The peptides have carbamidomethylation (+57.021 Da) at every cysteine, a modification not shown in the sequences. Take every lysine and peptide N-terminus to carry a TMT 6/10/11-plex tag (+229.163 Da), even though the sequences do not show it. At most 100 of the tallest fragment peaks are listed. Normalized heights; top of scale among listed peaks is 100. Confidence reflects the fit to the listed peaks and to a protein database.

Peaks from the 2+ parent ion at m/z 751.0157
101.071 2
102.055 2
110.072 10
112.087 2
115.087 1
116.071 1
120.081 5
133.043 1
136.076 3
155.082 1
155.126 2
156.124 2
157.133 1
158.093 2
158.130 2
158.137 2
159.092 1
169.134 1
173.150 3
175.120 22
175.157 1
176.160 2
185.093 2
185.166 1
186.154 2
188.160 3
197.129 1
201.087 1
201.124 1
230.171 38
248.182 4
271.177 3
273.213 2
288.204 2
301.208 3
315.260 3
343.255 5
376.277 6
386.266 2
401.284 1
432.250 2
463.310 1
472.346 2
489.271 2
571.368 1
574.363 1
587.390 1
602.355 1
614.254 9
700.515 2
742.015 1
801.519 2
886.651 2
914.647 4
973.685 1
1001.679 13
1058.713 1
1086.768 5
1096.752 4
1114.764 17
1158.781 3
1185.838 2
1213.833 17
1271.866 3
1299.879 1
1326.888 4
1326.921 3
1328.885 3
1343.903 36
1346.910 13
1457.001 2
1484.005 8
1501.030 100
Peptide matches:
1) LKTISLVIR	99%
PTMs: only the fixed ones
Error: -0.0 ppm
Share of listed intensity explained: 60%
Bonds covered: 7 of 8
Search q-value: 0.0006
Protein match: Plectin (PLEC, Q15149)
Species: Homo sapiens
Peak annotations: y1 175.12, y2 288.20, y5 587.39, y7 801.52, y8 1158.78, b1 343.26, b2 700.52, b4 914.65, b5 1001.68, b6 1114.76, b7 1213.83, b8 1326.92, y1-NH3 158.09, y2-NH3 271.18, b6-H2O 1096.75, a1 315.26, a4 886.65, a5 973.69, a6 1086.77, a7 1185.84, precursor-H2O++ 742.02, precursor 1501.03, R-NH3 immonium 112.09, cleaved tag 230.17

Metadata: The sample analysed here came from Homo sapiens. Sample conditions: strain: iPSC line with NKX2-1 GFP and SFTPC tdTomato reporters; material: iPSC-derived alveolar epithelial type 2 cells; genotype: doxycycline-inducible KRAS G12D in AAVS1; extract: whole proteome; tmt mix: doxycycline vs vehicle. Protein digestion was performed with trypsin. These spectra were measured on Q Exactive HF-X. The software merged each recognised isotope cluster into one peak at charge 1.